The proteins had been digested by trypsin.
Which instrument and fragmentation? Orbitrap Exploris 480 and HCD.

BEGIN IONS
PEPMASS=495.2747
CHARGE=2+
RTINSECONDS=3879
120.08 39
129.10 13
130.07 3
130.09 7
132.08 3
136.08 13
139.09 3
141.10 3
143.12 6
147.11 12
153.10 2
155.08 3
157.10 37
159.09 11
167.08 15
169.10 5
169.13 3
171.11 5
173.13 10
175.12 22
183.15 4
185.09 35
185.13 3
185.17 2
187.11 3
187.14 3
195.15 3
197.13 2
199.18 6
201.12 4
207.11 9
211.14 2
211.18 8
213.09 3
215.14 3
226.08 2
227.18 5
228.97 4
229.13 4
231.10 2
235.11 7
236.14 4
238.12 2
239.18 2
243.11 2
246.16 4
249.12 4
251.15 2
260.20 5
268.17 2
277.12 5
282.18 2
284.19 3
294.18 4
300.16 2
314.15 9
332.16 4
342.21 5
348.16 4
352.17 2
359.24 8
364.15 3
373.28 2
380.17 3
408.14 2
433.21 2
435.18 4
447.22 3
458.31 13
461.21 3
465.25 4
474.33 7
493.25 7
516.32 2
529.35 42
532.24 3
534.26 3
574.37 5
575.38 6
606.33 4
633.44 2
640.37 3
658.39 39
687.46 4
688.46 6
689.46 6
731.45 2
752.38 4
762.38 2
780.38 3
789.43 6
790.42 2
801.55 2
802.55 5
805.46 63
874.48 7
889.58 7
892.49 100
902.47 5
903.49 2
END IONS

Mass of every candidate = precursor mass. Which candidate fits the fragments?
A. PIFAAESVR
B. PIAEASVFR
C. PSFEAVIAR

Answer: C

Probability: 99%
Explained peaks: y1 at 175.12, y2 at 246.16, y3 at 359.24, y4 at 458.31, y5 at 529.35, y6 at 658.39, y7 at 805.46, y8 at 892.49, b2 at 185.09, b3 at 332.16, b4 at 461.21, b5 at 532.24, y2-NH3 at 229.13, y3-NH3 at 342.21, y8-H2O at 874.48, b2-H2O at 167.08, b3-H2O at 314.15, a2 at 157.10, a4 at 433.21, AV-CO internal at 143.12, AV internal at 171.11, IA internal at 185.13, SF-CO internal at 207.11, SF internal at 235.11, FE-CO internal at 249.12, FE internal at 277.12, AVI internal at 284.19, EAV internal at 300.16, FEA internal at 348.16, SFE internal at 364.15, FEAV internal at 447.22, imm F at 120.08